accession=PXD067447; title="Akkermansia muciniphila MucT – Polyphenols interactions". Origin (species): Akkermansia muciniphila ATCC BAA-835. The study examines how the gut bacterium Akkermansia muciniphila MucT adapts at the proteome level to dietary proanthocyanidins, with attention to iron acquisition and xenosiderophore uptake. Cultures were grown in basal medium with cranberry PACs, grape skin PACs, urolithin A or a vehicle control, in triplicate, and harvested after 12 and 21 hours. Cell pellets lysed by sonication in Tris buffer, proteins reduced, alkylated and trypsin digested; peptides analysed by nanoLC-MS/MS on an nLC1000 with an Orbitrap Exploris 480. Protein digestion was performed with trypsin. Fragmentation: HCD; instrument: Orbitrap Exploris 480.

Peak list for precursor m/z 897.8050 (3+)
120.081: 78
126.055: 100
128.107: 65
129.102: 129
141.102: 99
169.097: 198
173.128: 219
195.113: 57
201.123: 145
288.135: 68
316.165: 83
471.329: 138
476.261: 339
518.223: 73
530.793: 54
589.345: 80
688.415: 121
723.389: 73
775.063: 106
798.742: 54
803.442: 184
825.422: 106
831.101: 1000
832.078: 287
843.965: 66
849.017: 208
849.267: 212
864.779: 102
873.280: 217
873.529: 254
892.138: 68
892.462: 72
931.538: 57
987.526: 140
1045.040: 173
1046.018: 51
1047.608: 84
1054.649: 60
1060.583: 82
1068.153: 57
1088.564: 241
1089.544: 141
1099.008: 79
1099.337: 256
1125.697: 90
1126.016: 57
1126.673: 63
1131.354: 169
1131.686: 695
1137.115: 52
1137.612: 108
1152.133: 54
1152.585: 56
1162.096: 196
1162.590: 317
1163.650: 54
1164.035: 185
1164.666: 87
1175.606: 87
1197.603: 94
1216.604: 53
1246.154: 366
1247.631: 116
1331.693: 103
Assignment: VTPAFSDC(pam)INKLGVDEKDVIPFGR (confidence 0.75); else none of these (confidence 0.25)
Ions assigned: 120.081 immonium F, 173.128 a2, 201.123 b2, 316.165 internal-PAF, 476.261 y4, 518.223 internal-PAFSD, 530.793 y9²⁺, 589.345 y5, 688.415 y6, 798.742 y21³⁺, 803.442 y7, 843.965 y15²⁺, 864.779 y23³⁺, 931.538 y8, 987.526 y17²⁺, 1045.040 y18²⁺, 1060.583 y9, 1088.564 y19²⁺, 1162.096 y20²⁺, 1162.590 y20²⁺+i, 1175.606 y10, 1197.603 y21²⁺, 1331.693 y12